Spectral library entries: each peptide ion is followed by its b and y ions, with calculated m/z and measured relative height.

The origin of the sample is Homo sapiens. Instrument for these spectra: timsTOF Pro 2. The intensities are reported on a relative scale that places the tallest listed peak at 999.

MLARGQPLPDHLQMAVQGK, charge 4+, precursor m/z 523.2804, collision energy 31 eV
332.19	449	y3
377.71	673	b7²⁺
431.26	361	y4
502.30	286	y5
506.27	273	y9²⁺
529.29	392	b5
612.31	924	y11²⁺
633.34	616	y6
657.35	999	b6
668.86	907	y12²⁺
717.38	497	y13²⁺
729.39	422	b13²⁺
761.40	312	y7
781.41	141	y14²⁺
830.43	260	b15²⁺
867.49	467	b8
874.48	436	y8
972.50	282	b18²⁺
1011.54	357	y9
1126.57	216	y10
1223.62	379	y11

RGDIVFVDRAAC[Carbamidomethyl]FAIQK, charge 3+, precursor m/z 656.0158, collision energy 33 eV
329.16	374	b3
388.26	480	y3
459.29	412	y4
529.79	204	b9²⁺
532.79	617	y9²⁺
541.31	582	b5
565.31	574	b10²⁺
600.83	353	b11²⁺
680.84	736	b12²⁺
688.38	196	b6
754.38	370	b13²⁺
766.39	412	y6
789.90	999	b14²⁺
846.44	463	b15²⁺
902.47	213	b8
910.47	408	b16²⁺

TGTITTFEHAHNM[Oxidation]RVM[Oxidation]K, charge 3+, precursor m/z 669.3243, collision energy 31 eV
260.12	433	b3
373.21	294	b4
575.30	437	b6
578.28	879	y9²⁺
642.80	513	y10²⁺
655.81	477	b12²⁺
696.35	406	y5
716.33	535	y11²⁺
722.37	482	b7
766.86	495	y12²⁺
810.40	334	y6
817.38	999	y13²⁺
873.92	558	y14²⁺
924.45	294	y15²⁺
947.45	308	y7

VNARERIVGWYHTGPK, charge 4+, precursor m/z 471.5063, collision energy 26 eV
270.15	95	y5²⁺
301.19	310	y3
363.70	416	b6²⁺
402.23	273	y4
420.25	377	b7²⁺
441.26	248	b4
498.29	363	b9²⁺
539.29	179	y5
570.30	315	b5
591.33	812	b10²⁺
672.86	999	b11²⁺
702.36	204	y6
721.88	310	y12²⁺
726.40	279	b6
741.39	218	b12²⁺
945.46	212	y8
995.57	310	b9
1181.65	296	b10

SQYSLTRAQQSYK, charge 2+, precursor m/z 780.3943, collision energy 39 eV
216.10	705	b2
310.18	437	y2
379.16	806	b3
397.21	537	y3
466.19	772	b4
525.27	789	y4
653.33	176	y5
724.36	957	y6
907.46	596	b8
981.51	999	y8
1035.52	688	b9
1094.60	672	y9
1163.58	873	b10
1181.63	520	y10
1250.61	680	b11
1344.69	285	y11
1413.68	76	b12

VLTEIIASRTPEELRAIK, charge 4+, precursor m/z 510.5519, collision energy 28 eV
478.28	662	y8²⁺
650.37	999	y11²⁺
685.89	607	y12²⁺
742.43	895	y13²⁺
798.98	405	y14²⁺
827.49	521	b8
858.50	319	y7
863.50	852	y15²⁺
970.56	294	y17²⁺

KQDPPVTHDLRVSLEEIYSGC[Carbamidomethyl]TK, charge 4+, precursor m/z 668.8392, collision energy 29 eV
372.19	744	b3
408.19	385	y3
465.21	652	y4
509.75	763	b9²⁺
552.24	943	y5
665.36	329	b6
715.31	813	y6
766.41	254	b7
793.94	732	b14²⁺
827.93	999	y14²⁺
828.39	714	y7
858.46	596	b15²⁺
922.98	776	b16²⁺
979.52	589	b17²⁺

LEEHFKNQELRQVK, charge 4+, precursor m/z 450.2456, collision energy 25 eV
243.13	899	b2
507.79	999	y8²⁺
509.24	489	b4
571.84	552	y9²⁺
643.42	447	y5
645.37	978	y10²⁺
656.30	363	b5
772.47	368	y6
1014.57	273	y8
1142.66	442	y9

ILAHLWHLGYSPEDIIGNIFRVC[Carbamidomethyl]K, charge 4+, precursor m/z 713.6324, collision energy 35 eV
435.27	259	b4
436.25	584	b7²⁺
492.79	400	b8²⁺
497.27	462	y8²⁺
521.30	211	b9²⁺
548.36	174	b5
562.31	559	y4
602.83	414	b10²⁺
610.35	244	y10²⁺
646.35	403	b11²⁺
667.87	385	y11²⁺
709.38	411	y5
732.39	392	y12²⁺
734.43	400	b6
780.91	459	y13²⁺
816.91	999	b14²⁺
822.47	174	y6
824.43	259	y14²⁺
871.49	418	b7
873.45	481	b15²⁺
930.00	355	b16²⁺
934.47	370	y16²⁺
936.51	326	y7
984.58	100	b8
993.53	407	y8
1041.60	403	b9
1059.54	281	y18²⁺
1106.61	314	y9
1152.58	326	y19²⁺
1204.66	222	b10
1209.13	348	y20²⁺
1219.70	200	y10
1560.82	174	y13